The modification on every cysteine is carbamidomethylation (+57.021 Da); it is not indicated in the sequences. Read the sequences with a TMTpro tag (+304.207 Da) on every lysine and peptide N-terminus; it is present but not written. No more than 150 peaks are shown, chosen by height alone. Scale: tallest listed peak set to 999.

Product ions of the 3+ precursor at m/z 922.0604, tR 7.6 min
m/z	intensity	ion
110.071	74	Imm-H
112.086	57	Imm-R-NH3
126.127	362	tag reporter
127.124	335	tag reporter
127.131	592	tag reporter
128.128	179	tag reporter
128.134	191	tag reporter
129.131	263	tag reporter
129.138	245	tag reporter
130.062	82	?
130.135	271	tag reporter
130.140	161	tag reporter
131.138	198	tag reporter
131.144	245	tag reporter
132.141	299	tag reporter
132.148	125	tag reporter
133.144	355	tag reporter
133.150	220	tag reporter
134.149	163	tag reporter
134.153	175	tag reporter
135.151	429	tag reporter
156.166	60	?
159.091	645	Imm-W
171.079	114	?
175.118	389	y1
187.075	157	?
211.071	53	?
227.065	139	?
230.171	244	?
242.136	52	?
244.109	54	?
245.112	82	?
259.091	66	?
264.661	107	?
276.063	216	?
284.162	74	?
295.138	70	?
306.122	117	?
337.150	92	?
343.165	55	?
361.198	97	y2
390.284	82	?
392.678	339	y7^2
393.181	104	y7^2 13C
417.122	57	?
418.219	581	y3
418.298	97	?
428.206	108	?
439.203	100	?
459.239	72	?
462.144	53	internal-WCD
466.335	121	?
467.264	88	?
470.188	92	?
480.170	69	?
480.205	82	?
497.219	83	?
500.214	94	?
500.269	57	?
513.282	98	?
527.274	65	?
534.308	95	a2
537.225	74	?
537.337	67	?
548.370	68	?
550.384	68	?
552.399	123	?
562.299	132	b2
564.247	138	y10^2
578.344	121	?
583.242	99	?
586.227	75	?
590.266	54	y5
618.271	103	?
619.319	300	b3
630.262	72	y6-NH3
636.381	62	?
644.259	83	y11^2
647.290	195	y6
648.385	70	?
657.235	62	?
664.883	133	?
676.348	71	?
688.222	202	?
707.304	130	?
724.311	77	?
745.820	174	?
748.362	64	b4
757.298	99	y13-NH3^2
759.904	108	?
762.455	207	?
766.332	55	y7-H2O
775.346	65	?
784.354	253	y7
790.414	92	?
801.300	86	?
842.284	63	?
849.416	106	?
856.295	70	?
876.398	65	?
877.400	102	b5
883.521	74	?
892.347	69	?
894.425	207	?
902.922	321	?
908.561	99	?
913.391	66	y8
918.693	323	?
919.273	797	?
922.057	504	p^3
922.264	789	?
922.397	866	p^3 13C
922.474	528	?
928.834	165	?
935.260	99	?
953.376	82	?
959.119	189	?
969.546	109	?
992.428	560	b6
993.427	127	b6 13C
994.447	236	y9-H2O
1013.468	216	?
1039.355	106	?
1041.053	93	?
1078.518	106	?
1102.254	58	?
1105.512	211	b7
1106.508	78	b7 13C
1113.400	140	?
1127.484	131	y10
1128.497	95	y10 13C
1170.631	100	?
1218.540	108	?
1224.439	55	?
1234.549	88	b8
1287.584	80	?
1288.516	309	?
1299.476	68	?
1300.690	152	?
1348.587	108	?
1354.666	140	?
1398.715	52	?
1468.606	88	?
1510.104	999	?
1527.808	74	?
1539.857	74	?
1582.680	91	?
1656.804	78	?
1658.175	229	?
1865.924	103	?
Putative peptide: PCGEEDLEGWCDVEHGGDGWR
Posterior probability: 99%
Runners-up: none found
Formula: C110[13C]7H167N31[15N]2O41S2 | Error: -0.7 ppm | Share of listed intensity explained: 47% | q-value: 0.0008 | Protein: F-box only protein 2 (FBXO2, Q9UK22) | Residues: 127-147 | Taxon: Homo sapiens

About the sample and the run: Source organism: Homo sapiens. Conditions of this sample: run type: fraction series; material: spinal cord tissue; extract: high-pH reversed-phase peptide fraction; fraction: 23. The peptides result from digestion with trypsin. Precursors were fragmented using HCD; instrument: Orbitrap Astral.